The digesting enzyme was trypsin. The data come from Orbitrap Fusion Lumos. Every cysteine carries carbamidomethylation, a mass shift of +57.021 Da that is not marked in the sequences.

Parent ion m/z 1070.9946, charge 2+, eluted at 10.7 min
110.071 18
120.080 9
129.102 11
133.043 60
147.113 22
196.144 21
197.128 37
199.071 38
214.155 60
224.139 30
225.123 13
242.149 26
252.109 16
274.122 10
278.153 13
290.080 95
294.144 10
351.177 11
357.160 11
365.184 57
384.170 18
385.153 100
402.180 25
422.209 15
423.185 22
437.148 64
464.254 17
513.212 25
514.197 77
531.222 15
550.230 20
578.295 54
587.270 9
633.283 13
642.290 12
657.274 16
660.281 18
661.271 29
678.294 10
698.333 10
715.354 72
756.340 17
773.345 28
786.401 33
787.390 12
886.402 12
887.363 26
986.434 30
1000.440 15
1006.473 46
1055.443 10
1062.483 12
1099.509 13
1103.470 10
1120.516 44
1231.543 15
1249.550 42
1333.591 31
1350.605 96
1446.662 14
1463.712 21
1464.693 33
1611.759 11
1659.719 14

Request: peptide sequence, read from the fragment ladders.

The 2+ precursor at m/z 1070.9946 corresponds to a neutral mass of 2139.975 Da.

Start at 19.018 (water plus a proton) and follow the y series from the C-terminus:
y1 147.113: +128.095 = K
y2 278.153: +131.040 = M
y3 365.184: +87.031 = S
y4 464.254: +99.070 = V
y5 578.295: +114.041 = N
y6 715.354: +137.059 = H
y? 1006.473: +291.119 = tentatively Q + Y, order unknown
y? 1120.516: +114.043 = N
y? 1249.550: +129.034 = E
y? 1350.605: +101.055 = T
From the last y ion to the whole peptide (MH+): 790.38 = residues left unassigned

b ions, from the N-terminus, starting at a proton (1.007):
b2 242.149: +241.142 = tentatively L/I + Q, order unknown
b3 402.180: +160.031 = C(+57.02)
b4 531.222: +129.042 = E
b5 678.294: +147.072 = F

From b 678.294, y 1350.605 and the neutral mass: 113.09 = L/I

From these steps alone: [241.142]CEFLTEN[291.119]HNVSMK. Mass does not tell L from I, so L stands for either.

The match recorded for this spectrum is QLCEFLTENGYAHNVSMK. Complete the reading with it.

241.142: QL, 241.143 by calculation
291.119: GYA, 291.122 by calculation
Peptide mass: 2139.972 Da (calculated).

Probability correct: 0.99
Annotated peaks:
y1 147.11
y2 278.15
y3 365.18
y4 464.25
y5 578.30
y6 715.35
y9 1006.47
y10 1120.52
y11 1249.55
y12 1350.61
b2 242.15
b3 402.18
b4 531.22
b5 678.29
y1-H2O 129.10
y6-NH3 698.33
y11-H2O 1231.54
y12-NH3 1333.59
y13-NH3 1446.66
b2-H2O 224.14
b2-NH3 225.12
b3-H2O 384.17
b3-NH3 385.15
b4-H2O 513.21
b4-NH3 514.20
b5-H2O 660.28
b5-NH3 661.27
b13-H2O²⁺ 773.35
b14-H2O 1659.72
a2 214.16
precursor-NH3²⁺ 1062.48
int HN 252.11
int LC 274.12
int CE 290.08
int HNV 351.18
int CEF 437.15
int LCEF 550.23
immonium H 110.07
immonium F 120.08
immonium C(cam) 133.04